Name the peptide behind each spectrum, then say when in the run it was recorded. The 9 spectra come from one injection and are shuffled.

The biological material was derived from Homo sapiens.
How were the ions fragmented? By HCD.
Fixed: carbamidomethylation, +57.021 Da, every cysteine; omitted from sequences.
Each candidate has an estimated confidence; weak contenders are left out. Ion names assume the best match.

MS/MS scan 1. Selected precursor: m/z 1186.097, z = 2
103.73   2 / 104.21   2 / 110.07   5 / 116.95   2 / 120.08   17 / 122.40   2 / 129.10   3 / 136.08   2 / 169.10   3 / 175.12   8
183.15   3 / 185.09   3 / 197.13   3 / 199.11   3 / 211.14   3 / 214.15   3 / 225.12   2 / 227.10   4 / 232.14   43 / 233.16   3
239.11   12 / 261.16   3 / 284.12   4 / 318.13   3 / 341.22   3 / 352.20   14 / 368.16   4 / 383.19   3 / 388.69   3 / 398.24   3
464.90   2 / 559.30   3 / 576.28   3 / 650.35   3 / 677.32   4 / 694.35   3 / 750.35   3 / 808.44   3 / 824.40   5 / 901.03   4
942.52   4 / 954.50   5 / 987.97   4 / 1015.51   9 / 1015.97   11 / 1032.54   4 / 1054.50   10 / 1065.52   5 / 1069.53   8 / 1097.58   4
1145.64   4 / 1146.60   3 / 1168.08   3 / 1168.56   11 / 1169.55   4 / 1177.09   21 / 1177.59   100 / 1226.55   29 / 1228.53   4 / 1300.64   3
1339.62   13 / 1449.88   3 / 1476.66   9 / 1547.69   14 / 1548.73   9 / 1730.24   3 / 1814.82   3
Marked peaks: 110.07 -> imm(H); 120.08 -> imm(F); 175.12 -> y1; 199.11 -> internal PE-CO; 214.15 -> a2; 225.12 -> b2-NH3; 227.10 -> internal PE; 232.14 -> y2; 284.12 -> internal GPE; 341.22 -> b3; 383.19 -> internal VGPE; 398.24 -> b4; 576.28 -> y6; 650.35 -> b13-H2O(2+); 677.32 -> y7; 694.35 -> b7-NH3; 824.40 -> y8; 1015.51 -> b10-NH3; 1015.97 -> y20(2+); 1032.54 -> b10; 1054.50 -> y10; 1065.52 -> y21(2+); 1145.64 -> b11; 1169.55 -> y11; 1177.09 -> precursor-H2O(2+); 1177.59 -> precursor-NH3(2+); 1226.55 -> y12; 1300.64 -> b13-NH3; 1339.62 -> y13; 1476.66 -> y14
Candidate sequences:
  QLVGPESIAHIGDVMFTGTADGR (99%)
RT (min): 182.6

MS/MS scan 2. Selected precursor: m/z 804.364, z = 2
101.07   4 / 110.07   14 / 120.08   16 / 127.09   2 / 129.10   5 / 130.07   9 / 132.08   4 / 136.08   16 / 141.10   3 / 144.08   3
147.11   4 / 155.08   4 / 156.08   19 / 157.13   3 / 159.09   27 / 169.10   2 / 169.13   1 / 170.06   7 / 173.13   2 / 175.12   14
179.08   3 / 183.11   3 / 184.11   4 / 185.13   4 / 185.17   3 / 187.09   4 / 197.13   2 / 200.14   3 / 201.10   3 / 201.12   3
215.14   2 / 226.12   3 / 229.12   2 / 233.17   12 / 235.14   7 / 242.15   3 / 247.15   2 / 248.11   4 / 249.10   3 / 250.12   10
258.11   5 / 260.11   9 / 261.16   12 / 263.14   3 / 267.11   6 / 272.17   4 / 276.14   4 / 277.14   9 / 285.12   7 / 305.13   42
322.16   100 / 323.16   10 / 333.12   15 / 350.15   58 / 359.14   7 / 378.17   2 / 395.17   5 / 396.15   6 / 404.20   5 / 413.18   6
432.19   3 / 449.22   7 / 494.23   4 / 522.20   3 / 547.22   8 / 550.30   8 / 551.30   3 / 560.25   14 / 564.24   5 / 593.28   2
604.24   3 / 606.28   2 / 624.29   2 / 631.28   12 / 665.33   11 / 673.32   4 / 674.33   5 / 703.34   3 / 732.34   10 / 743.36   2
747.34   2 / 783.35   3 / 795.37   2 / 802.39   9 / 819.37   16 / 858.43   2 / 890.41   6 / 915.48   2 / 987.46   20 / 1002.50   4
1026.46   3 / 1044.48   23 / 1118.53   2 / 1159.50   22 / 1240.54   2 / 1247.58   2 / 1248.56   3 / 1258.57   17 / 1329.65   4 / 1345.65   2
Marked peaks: 101.07 -> imm(Q); 110.07 -> imm(H); 120.08 -> imm(F); 127.09 -> internal GP-CO; 136.08 -> imm(Y); 141.10 -> internal PA-CO; 155.08 -> internal GP; 156.08 -> y1; 159.09 -> imm(W); 169.10 -> internal PA; 226.12 -> internal GPA; 235.14 -> internal YV-CO; 258.11 -> internal QE; 263.14 -> internal YV; 267.11 -> y2-H2O; 276.14 -> internal FQ; 285.12 -> y2; 322.16 -> a2; 350.15 -> b2; 378.17 -> internal YVD; 395.17 -> y3-H2O; 396.15 -> y3-NH3; 413.18 -> y3; 449.22 -> b3; 494.23 -> y9(2+); 560.25 -> y4; 564.24 -> b4; 631.28 -> y5; 732.34 -> y6; 795.37 -> precursor-H2O(2+); 819.37 -> y7; 890.41 -> y8; 987.46 -> y9; 1026.46 -> y10-H2O; 1044.48 -> y10; 1159.50 -> y11; 1258.57 -> y12
Candidate sequences:
  WYVDGPASTAFQEH (99%)
RT (min): 121.8

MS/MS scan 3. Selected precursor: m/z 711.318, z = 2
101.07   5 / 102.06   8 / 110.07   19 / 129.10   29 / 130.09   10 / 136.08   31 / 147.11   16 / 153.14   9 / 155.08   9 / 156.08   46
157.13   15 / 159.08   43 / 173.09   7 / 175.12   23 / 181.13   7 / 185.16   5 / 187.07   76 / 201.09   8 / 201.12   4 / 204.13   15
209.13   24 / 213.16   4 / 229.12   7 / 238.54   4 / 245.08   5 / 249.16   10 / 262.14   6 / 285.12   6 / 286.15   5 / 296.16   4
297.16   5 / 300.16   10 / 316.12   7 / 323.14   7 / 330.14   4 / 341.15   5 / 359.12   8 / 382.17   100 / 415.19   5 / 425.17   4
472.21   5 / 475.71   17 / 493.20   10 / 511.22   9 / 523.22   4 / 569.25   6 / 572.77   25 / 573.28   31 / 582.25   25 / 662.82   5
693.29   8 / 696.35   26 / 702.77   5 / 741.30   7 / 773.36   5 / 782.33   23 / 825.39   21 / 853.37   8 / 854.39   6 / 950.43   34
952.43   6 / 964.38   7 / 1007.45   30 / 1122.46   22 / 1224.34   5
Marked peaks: 102.06 -> imm(E); 110.07 -> imm(H); 155.08 -> internal GP; 156.08 -> y1; 159.08 -> a2; 173.09 -> internal AE-CO; 187.07 -> b2; 201.09 -> internal AE; 201.12 -> internal LD-CO; 229.12 -> internal LD; 285.12 -> y2; 300.16 -> b3; 341.15 -> internal DGPA; 382.17 -> y3; 415.19 -> b4; 472.21 -> b5; 475.71 -> y9(2+); 493.20 -> y4-H2O; 511.22 -> y4; 569.25 -> b6; 582.25 -> y5; 693.29 -> y6-H2O; 782.33 -> y7; 853.37 -> y8; 950.43 -> y9; 1007.45 -> y10; 1122.46 -> y11
Candidate sequences:
  DALDGPAAEAEPEH (99%)
RT (min): 65.9

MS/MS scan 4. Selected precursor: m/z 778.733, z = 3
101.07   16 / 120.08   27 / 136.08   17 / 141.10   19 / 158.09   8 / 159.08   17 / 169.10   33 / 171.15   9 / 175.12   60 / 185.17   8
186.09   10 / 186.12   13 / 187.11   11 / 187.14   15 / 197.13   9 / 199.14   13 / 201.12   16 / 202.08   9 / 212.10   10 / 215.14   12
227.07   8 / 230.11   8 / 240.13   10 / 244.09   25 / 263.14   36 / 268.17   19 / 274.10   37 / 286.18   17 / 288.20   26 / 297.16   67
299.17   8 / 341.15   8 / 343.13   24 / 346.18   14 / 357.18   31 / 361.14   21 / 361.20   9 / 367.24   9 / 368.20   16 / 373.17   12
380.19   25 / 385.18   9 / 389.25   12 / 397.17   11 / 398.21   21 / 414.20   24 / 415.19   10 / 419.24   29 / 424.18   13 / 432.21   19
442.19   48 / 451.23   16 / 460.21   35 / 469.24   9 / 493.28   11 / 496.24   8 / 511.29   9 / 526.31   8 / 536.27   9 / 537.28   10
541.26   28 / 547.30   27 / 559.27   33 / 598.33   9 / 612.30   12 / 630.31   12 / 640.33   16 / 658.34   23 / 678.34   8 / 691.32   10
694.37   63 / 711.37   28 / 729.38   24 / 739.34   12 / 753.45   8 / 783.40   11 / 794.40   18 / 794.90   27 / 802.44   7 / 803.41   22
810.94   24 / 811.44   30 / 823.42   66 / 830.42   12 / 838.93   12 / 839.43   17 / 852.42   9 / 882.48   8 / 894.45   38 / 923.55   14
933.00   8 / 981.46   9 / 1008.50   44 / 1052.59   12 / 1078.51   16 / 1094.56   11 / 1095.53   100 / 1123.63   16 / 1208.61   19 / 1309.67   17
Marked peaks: 101.07 -> imm(Q); 120.08 -> imm(F); 141.10 -> internal AP-CO; 158.09 -> y1-NH3; 159.08 -> b2; 169.10 -> internal AP; 171.15 -> internal VV-CO; 175.12 -> y1; 186.09 -> internal NA; 187.11 -> internal SV; 187.14 -> internal TL-CO; 197.13 -> internal TL-H2O; 199.14 -> internal VV; 201.12 -> internal LS; 202.08 -> internal SN; 212.10 -> internal QT-H2O; 215.14 -> internal TL; 230.11 -> internal QT; 240.13 -> internal APA; 268.17 -> internal VAP; 274.10 -> b3; 286.18 -> internal SVV; 288.20 -> y2; 297.16 -> internal PAQ; 343.13 -> b4-H2O; 361.14 -> b4; 367.24 -> internal VVAP; 368.20 -> internal APAQ; 398.21 -> internal PAQT; 419.24 -> y3; 432.21 -> a5; 442.19 -> b5-H2O; 460.21 -> b5; 496.24 -> y8-NH3(2+); 541.26 -> b6-H2O; 547.30 -> y4; 559.27 -> b6; 598.33 -> internal PAQTLS; 640.33 -> b7-H2O; 658.34 -> b7; 694.37 -> y5; 711.37 -> b8-H2O; 729.38 -> b8; 794.40 -> y14-H2O(2+); 794.90 -> y14-NH3(2+); 803.41 -> y14(2+); 823.42 -> y6; 830.42 -> y15-NH3(2+); 838.93 -> y15(2+); 839.43 -> y15(2+) M+1; 894.45 -> y7; 1008.50 -> y8; 1078.51 -> y9-NH3; 1095.53 -> y9; 1208.61 -> y10; 1309.67 -> y11
Candidate sequences:
  TGDSVVVAPAQTLSNAEFQMLR (99%)
Likely co-fragmented peptide: QDLLTAAPASEIAEGLNLHTIR, charge 3, m/z 778.42; its peaks: 244.09 -> b2; 357.18 -> b3; 389.25 -> y3; 526.31 -> y4; 923.55 -> y8; 1052.59 -> y9; 1123.63 -> y10
RT (min): 181.3

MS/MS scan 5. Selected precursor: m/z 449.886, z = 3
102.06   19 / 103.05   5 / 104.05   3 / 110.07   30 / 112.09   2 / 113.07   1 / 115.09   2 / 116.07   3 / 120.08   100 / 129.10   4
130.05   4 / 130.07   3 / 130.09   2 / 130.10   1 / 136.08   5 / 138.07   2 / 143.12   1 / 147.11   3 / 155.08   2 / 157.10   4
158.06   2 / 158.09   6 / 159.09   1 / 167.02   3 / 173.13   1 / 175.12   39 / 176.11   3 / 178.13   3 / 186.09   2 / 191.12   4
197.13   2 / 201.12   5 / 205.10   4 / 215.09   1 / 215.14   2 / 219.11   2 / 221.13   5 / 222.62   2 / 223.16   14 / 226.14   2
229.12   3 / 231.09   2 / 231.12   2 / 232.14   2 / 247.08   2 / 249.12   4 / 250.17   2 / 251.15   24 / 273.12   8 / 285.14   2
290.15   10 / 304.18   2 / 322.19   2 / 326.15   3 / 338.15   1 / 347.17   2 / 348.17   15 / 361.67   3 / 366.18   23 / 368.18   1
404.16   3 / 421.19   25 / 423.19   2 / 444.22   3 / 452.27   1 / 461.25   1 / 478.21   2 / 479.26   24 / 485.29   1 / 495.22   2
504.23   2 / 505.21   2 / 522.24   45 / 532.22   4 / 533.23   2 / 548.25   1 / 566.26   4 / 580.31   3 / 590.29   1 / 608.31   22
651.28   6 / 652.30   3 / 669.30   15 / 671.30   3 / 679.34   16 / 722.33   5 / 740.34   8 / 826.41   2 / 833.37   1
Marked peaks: 102.06 -> imm(E); 104.05 -> imm(M); 110.07 -> imm(H); 112.09 -> imm(R-NH3); 120.08 -> imm(F); 158.09 -> y1-NH3; 175.12 -> y1; 191.12 -> internal AF-CO; 201.12 -> internal LD-CO; 219.11 -> internal AF; 221.13 -> internal FT-CO; 223.16 -> a2; 229.12 -> internal LD; 231.12 -> internal FT-H2O; 247.08 -> internal MD; 249.12 -> internal FT; 251.15 -> b2; 273.12 -> y2-NH3; 290.15 -> y2; 326.15 -> y5-H2O(2+); 348.17 -> b3-H2O; 361.67 -> y6-H2O(2+); 366.18 -> b3; 404.16 -> y3-NH3; 421.19 -> y3; 461.25 -> b4-H2O; 479.26 -> b4; 504.23 -> y4-H2O; 505.21 -> y4-NH3; 522.24 -> y4; 580.31 -> a5; 590.29 -> b5-H2O; 608.31 -> b5; 669.30 -> y5; 679.34 -> b6; 722.33 -> y6-H2O; 740.34 -> y6; 826.41 -> b7
Candidate sequences:
  HLDIEAFTMDR (99%)
RT (min): 116.1

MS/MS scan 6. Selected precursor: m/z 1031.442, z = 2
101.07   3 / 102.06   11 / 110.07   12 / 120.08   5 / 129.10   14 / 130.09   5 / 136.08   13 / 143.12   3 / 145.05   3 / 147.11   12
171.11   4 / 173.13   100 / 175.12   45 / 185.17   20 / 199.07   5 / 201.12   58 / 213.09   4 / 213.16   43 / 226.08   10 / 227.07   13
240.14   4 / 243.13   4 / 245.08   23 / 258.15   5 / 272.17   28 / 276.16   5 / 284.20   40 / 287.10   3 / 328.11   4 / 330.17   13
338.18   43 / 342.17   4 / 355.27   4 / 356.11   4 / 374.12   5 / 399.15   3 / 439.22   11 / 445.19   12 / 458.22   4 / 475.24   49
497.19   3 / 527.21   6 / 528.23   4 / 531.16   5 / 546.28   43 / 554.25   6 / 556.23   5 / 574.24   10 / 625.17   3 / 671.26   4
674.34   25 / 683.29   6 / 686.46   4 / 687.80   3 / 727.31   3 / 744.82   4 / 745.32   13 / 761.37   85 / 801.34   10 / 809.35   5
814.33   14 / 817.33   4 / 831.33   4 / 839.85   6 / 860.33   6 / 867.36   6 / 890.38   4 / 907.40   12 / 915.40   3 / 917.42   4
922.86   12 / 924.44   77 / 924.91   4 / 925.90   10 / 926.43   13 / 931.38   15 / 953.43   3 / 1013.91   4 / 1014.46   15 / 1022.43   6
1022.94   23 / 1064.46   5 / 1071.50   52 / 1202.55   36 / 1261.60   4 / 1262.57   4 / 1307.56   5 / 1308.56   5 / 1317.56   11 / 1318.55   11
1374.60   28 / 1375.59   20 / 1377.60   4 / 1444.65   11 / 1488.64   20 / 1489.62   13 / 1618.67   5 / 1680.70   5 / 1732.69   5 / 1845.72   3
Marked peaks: 101.07 -> imm(Q); 102.06 -> imm(E); 110.07 -> imm(H); 120.08 -> imm(F); 136.08 -> imm(Y); 173.13 -> a2; 175.12 -> y1; 201.12 -> b2; 227.07 -> internal ED-H2O; 243.13 -> internal LE; 245.08 -> internal ED; 287.10 -> internal NGD; 330.17 -> b3; 338.18 -> y2; 356.11 -> internal EDE-H2O; 374.12 -> internal EDE; 445.19 -> b4; 458.22 -> y3-NH3; 475.24 -> y3; 546.28 -> y4; 556.23 -> b5-H2O; 574.24 -> b5; 671.26 -> b6-NH3; 674.34 -> y5; 687.80 -> y11(2+); 744.82 -> y12(2+); 761.37 -> y6; 809.35 -> y13(2+); 860.33 -> b8; 907.40 -> y7-NH3; 922.86 -> y15-NH3(2+); 924.44 -> y7; 931.38 -> y15(2+); 1022.43 -> precursor-H2O(2+); 1022.94 -> precursor-NH3(2+); 1071.50 -> y8; 1202.55 -> y9; 1317.56 -> y10; 1374.60 -> y11; 1488.64 -> y12; 1732.69 -> y14
Candidate sequences:
  SLEDENGDMFYSQAHYR (99%)
RT (min): 96.6

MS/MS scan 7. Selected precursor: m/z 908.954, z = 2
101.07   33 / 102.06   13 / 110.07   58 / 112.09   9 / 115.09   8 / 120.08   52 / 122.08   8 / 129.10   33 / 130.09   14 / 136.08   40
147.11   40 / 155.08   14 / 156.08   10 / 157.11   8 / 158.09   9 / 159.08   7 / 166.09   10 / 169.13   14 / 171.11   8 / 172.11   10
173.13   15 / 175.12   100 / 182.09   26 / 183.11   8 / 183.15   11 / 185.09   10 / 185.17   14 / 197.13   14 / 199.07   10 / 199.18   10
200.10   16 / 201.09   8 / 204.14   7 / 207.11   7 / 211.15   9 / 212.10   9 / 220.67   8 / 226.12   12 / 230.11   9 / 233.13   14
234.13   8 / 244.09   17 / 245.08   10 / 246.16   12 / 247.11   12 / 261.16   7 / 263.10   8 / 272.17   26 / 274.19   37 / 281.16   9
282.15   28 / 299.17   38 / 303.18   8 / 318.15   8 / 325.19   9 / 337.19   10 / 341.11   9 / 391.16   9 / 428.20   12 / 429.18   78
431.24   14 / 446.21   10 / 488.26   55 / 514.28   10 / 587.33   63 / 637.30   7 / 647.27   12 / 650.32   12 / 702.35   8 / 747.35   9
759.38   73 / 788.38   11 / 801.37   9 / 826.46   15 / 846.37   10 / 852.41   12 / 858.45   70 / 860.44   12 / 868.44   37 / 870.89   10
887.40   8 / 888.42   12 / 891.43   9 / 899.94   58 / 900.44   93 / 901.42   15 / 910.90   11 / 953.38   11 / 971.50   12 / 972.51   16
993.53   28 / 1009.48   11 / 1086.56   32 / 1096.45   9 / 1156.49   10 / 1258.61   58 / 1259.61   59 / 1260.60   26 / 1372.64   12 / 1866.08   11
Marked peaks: 101.07 -> a1; 112.09 -> imm(R-NH3); 157.11 -> y1-H2O; 158.09 -> y1-NH3; 171.11 -> internal AV; 172.11 -> a2; 175.12 -> y1; 182.09 -> b2-H2O; 200.10 -> b2; 247.11 -> internal VM[Oxidation]; 281.16 -> b3-H2O; 282.15 -> b3-NH3; 299.17 -> b3; 303.18 -> y2; 318.15 -> internal AVM[Oxidation]; 428.20 -> b4-H2O; 429.18 -> b4-NH3; 431.24 -> y4; 446.21 -> b4; 488.26 -> y5; 587.33 -> y6; 702.35 -> y7; 759.38 -> y8; 846.37 -> b8; 858.45 -> y9; 899.94 -> precursor-H2O(2+); 900.44 -> precursor-NH3(2+); 1086.56 -> y11; 1258.61 -> y13; 1259.61 -> y13 M+1
Candidate sequences:
  QAVM[Oxidation]IGDDIVGDVGGAQR (99%)
RT (min): 117.7

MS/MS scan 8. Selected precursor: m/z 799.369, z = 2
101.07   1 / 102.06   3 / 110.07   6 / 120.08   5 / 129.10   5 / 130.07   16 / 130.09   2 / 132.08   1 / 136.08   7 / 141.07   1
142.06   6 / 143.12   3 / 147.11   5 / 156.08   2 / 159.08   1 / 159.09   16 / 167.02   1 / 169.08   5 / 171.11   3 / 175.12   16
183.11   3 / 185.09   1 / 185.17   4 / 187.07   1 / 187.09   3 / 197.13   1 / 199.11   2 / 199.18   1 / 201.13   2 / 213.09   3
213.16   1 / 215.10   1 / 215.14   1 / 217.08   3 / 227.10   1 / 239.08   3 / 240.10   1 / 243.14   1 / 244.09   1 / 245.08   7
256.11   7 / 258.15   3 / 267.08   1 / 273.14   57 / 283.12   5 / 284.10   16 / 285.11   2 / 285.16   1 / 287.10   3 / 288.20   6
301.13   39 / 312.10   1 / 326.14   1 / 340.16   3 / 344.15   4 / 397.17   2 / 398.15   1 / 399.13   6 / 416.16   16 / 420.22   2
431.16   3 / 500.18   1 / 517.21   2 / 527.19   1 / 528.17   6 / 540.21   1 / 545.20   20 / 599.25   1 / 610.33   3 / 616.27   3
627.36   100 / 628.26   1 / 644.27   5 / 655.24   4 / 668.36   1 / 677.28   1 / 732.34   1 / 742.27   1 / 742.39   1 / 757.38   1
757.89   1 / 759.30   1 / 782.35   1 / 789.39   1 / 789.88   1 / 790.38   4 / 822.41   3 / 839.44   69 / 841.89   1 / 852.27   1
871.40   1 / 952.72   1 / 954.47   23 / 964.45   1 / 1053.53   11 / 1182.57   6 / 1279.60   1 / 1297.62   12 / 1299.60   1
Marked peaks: 101.07 -> imm(Q); 102.06 -> imm(E); 159.09 -> imm(W); 175.12 -> y1; 185.09 -> internal DP-CO; 213.09 -> internal DP; 215.10 -> internal VD; 217.08 -> internal DE-CO; 245.08 -> internal DE; 273.14 -> a2; 283.12 -> b2-H2O; 284.10 -> b2-NH3; 288.20 -> y2; 301.13 -> b2; 326.14 -> internal DEV-H2O; 340.16 -> internal PNQ; 344.15 -> internal DEV; 398.15 -> b3-H2O; 399.13 -> b3-NH3; 416.16 -> b3; 420.22 -> y7(2+); 431.16 -> internal WDE; 517.21 -> a4; 527.19 -> b4-H2O; 528.17 -> b4-NH3; 545.20 -> b4; 610.33 -> y5-NH3; 627.36 -> y5; 644.27 -> b5; 742.27 -> b6-NH3; 742.39 -> y6; 759.30 -> b6; 822.41 -> y7-NH3; 839.44 -> y7; 954.47 -> y8; 1053.53 -> y9; 1182.57 -> y10; 1279.60 -> y11-H2O; 1297.62 -> y11
Candidate sequences:
  NWDEVDPDPNQLR (99%)
RT (min): 104.0

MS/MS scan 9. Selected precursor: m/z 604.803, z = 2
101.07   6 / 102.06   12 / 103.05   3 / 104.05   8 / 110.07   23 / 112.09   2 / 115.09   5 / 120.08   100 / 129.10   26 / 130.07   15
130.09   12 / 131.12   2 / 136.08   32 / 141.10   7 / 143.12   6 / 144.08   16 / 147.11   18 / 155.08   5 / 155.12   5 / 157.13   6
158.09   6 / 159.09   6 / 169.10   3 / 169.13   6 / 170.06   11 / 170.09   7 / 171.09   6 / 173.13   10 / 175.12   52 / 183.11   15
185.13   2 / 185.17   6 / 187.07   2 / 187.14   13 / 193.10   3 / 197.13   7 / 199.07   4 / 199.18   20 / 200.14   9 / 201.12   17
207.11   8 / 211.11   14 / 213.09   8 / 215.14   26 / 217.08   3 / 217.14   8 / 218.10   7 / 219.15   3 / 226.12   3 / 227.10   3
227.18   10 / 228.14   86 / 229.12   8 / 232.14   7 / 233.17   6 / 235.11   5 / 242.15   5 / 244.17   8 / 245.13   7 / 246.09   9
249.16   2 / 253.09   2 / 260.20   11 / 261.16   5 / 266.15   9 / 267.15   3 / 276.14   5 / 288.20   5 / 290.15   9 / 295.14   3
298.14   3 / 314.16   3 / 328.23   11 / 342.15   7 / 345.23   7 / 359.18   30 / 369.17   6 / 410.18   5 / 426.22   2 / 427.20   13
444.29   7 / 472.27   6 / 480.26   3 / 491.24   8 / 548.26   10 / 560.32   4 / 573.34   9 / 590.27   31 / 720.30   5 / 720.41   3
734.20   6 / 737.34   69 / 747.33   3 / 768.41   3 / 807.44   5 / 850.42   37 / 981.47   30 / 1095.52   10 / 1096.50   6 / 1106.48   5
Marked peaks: 104.05 -> imm(M); 110.07 -> imm(H); 112.09 -> imm(R-NH3); 120.08 -> imm(F); 136.08 -> imm(Y); 158.09 -> y1-NH3; 175.12 -> y1; 200.14 -> a2; 211.11 -> b2-NH3; 217.14 -> internal ML-CO; 218.10 -> internal NM-CO; 228.14 -> b2; 233.17 -> internal LF-CO; 245.13 -> internal ML; 246.09 -> internal NM; 253.09 -> internal HD; 261.16 -> internal LF; 290.15 -> y2; 342.15 -> b3-NH3; 359.18 -> b3; 369.17 -> y5(2+); 410.18 -> y3-NH3; 491.24 -> y7(2+); 548.26 -> y8(2+); 590.27 -> y4; 737.34 -> y5; 850.42 -> y6; 981.47 -> y7; 1095.52 -> y8
Candidate sequences:
  INMLFYHDR (99%)
RT (min): 169.8